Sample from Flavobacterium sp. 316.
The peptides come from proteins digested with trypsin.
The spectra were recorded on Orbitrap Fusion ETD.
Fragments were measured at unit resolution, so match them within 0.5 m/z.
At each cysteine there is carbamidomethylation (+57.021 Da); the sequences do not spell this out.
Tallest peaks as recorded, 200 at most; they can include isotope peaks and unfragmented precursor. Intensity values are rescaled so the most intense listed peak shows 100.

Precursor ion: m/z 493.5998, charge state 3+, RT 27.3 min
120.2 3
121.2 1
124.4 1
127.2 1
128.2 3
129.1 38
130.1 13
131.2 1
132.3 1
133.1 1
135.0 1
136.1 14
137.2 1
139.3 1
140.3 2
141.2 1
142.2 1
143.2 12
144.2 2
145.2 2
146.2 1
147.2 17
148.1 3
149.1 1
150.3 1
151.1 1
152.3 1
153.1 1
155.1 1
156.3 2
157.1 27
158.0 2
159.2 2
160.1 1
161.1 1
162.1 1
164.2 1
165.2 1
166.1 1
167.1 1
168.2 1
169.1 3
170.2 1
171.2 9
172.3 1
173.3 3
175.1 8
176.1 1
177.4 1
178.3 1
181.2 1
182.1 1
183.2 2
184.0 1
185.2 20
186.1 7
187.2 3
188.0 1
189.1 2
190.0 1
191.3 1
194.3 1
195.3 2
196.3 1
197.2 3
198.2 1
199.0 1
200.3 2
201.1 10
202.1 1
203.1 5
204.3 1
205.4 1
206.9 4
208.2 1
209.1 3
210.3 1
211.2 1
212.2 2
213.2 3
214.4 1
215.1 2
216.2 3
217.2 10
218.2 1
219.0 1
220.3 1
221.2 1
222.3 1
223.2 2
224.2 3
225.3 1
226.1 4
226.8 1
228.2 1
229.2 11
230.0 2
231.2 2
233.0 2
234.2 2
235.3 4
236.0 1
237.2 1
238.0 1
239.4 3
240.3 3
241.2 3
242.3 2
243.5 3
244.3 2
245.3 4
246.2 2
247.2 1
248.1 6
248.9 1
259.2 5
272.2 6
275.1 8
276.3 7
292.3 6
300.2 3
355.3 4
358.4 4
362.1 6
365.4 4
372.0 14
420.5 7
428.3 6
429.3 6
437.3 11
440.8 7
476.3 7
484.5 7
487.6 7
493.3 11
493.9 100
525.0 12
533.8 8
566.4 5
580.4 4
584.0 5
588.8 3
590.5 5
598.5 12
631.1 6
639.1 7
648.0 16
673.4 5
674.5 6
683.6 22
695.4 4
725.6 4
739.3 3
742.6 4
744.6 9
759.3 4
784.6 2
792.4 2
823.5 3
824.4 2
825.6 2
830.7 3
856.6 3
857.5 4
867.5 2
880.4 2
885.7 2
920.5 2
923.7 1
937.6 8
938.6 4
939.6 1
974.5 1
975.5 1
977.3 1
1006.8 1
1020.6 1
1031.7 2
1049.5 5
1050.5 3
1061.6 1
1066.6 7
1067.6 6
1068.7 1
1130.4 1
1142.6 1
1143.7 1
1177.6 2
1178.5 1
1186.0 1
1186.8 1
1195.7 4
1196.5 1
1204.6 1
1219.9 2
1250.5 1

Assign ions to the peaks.
147.2 -> y1, 275.1 -> y2, 566.4 -> y4, 695.4 -> y5, 823.5 -> y6, 937.6 -> y7, 1066.6 -> y8, 533.8 -> y8++, 1195.7 -> y9, 598.5 -> y9++, 648.0 -> y10++, 683.6 -> y11++, 185.2 -> b2, 784.6 -> b7, 129.1 -> y1-H2O, 525.0 -> y8-H2O++, 157.1 -> a2, 136.1 -> immonium Y, 824.4 -> y6 M+1, 938.6 -> y7 M+1, 1067.6 -> y8 M+1

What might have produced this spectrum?
- IAVEENQEYKKK	confident, 99%

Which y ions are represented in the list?
y1, y2, y4, y5, y6, y7, y8, y9, y10 and y11.

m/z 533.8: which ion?
Peak m/z 533.8 -> y8++: the last 8 residues (ENQEYKKK), charge 2+.

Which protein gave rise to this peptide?
Peptidoglycan-binding protein, LysM (NU08_3690, A0A444VUL9, Flavobacterium anhuiense), residues 410 to 421.

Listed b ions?
b2 and b7.